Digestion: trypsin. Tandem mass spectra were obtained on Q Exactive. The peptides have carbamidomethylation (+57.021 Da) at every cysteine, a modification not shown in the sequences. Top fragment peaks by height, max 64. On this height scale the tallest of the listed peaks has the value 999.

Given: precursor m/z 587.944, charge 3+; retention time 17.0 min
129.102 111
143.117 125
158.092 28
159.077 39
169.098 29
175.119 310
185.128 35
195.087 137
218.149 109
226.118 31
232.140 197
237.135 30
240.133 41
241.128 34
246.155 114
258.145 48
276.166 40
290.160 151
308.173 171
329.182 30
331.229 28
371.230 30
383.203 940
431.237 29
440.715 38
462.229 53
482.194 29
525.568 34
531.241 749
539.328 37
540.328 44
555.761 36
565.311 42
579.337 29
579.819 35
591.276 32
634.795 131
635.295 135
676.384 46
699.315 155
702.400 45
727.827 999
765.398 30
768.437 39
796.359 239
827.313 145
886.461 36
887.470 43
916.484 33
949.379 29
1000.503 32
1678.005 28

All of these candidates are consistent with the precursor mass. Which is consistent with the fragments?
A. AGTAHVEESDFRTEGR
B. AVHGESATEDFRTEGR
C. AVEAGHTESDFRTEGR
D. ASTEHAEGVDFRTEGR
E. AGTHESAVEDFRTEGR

(B)
Matching b and y ions: 6 for A, 13 for B, 7 for C, 7 for D and 6 for E.

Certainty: almost certain, 99%
Fragment assignments:
727.83 y13++
383.20 y6++
531.24 y14+++
175.12 y1+
796.36 y14++
232.14 y2+
308.17 b3+
699.32 y12++
290.16 b3-H2O+
195.09 int HG
635.30 y11++ iso1
634.80 y11++
143.12 a2+
462.23 y4+
159.08 int SA
440.72 y7++
555.76 y9++
591.28 y10++
237.14 int VH
765.40 y6+
158.09 y1-NH3+